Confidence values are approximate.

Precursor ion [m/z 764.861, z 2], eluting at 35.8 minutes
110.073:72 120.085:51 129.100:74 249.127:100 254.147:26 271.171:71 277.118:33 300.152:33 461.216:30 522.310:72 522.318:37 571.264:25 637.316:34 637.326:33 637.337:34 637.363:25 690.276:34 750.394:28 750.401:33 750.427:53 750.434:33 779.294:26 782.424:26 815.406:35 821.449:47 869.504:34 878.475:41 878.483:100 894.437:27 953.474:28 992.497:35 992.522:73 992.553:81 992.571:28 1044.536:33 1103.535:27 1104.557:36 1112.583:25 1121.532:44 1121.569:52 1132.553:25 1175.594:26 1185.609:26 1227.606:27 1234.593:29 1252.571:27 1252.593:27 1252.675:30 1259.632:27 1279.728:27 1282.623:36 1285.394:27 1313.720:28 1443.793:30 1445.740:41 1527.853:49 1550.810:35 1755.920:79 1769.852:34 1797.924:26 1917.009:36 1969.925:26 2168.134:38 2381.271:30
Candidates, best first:
1) EFMENGALDSFLR (almost certain, 99%)
Mods: none
Theoretical neutral mass: 1527.7028 Da
Bond coverage: 8 of 12
Measured neutral mass: 1527.707 Da
Fragment annotation:
522.310	y4
637.326	y5 +D
750.427	y6 +L
821.449	y7 +A
878.475	y8 +G
992.522	y9 +N
1121.569	y10 +E
1252.593	y11 +M
277.118	b2 +EF
779.294	b7
271.171	y2-NH3
1103.535	y10-H2O
1104.557	y10-NH3
1234.593	y11-H2O
690.276	b6-H2O
249.127	a2
300.152	internal-ALD

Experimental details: Origin (species): Homo sapiens. Conditions of this sample: run type: fraction series; strain: IHW09063; material: HLA-homozygous B lymphoblastoid cells; medium: RPMI with 15% fetal bovine serum and sodium pyruvate; extract: HLA-DQ-bound peptides (SPVL3 antibody affinity eluate); fraction: RP-HPLC fraction 25. No enzymatic digestion preceded the measurement of these peptides. Measured on TripleTOF 5600.